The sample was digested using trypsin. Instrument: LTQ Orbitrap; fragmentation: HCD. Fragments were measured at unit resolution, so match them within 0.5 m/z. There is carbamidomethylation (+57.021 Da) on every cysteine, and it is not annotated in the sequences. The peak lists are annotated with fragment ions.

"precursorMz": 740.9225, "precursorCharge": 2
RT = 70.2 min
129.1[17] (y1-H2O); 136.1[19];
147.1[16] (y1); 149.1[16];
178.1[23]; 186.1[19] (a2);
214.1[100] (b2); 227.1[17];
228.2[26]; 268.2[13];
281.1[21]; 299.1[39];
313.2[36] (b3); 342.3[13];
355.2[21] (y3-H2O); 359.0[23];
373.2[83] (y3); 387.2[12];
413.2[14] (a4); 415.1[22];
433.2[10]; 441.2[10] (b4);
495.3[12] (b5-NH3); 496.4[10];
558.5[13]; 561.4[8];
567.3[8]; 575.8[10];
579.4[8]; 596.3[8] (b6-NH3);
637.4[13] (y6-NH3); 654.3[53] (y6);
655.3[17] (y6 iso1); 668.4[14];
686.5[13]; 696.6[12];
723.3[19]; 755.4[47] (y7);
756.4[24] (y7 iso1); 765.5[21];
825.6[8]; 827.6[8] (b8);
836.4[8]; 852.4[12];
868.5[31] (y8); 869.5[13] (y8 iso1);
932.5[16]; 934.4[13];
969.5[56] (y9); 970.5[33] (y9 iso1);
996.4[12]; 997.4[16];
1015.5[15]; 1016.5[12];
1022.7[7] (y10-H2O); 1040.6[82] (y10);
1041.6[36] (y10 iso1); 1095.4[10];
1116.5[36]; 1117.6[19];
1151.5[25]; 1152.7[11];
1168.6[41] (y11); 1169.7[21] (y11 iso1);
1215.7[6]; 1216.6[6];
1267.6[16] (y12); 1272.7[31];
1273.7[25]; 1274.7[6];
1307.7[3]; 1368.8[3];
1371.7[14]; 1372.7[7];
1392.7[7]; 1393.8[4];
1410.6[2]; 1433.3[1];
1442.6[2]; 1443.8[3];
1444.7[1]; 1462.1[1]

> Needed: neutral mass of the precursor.
(m/z − 1.00728) × 2 = 1479.830 Da.

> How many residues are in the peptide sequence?
Length: 14 residues.

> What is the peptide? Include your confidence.
VNVQATITPALPEK
Assignment confidence: firm

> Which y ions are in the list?
y1, y3, y6, y7, y8, y9, y10, y11 and y12.

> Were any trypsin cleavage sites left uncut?
No, none.